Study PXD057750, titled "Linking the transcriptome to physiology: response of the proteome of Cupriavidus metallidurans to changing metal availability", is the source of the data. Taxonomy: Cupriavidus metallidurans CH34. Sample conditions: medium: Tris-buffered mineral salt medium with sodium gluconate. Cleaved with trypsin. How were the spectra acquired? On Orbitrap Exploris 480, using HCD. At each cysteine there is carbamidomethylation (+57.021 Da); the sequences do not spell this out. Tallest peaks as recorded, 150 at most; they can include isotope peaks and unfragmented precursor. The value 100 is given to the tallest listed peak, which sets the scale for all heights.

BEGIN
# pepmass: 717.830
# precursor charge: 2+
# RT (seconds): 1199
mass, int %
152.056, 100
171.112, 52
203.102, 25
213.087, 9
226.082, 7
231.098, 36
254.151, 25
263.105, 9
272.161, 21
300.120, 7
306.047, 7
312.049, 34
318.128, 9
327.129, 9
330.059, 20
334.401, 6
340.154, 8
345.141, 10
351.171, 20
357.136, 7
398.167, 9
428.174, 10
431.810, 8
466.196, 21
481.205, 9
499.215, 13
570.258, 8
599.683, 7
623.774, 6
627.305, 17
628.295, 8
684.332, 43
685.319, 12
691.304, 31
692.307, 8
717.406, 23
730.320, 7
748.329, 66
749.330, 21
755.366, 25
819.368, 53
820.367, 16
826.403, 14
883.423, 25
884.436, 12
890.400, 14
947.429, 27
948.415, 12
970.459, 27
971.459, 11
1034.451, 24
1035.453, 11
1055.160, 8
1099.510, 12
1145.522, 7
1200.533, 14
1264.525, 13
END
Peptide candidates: {"AVTESGAAGPQDM[Oxidation]GK": 0.99}
Modifications: oxidation on M13
Calculated mass: 1433.6457 Da
Share of listed intensity explained: 59%
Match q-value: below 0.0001
Protein match: GatB/YqeY domain-containing protein (Rmet_2608, Q1LK41)
Protein positions: 106-120
Residues whose order the peaks leave open: A1-V2, P10-Q11, M13-K15
Assigned peaks: 351.17: y3, 466.20: y4, 691.30: y6, 748.33: y7, 819.37: y8, 890.40: y9, 947.43: y10, 1034.45: y11, 1264.53: y13, 171.11: b2, 272.16: b3, 627.31: y6-CH4SO, 684.33: y7-CH4SO, 730.32: y7-H2O, 755.37: y8-CH4SO, 826.40: y9-CH4SO, 883.42: y10-CH4SO, 970.46: y11-CH4SO, 623.77: y13-H2O²⁺, 254.15: b3-H2O, 300.12: int(TES-H2O), 318.13: int(TES), 345.14: int(ESGA), 398.17: int(GPQD), 692.31: y6 isotope, 749.33: y7 isotope, 820.37: y8 isotope, 971.46: y11-CH4SO isotope, 1035.45: y11 isotope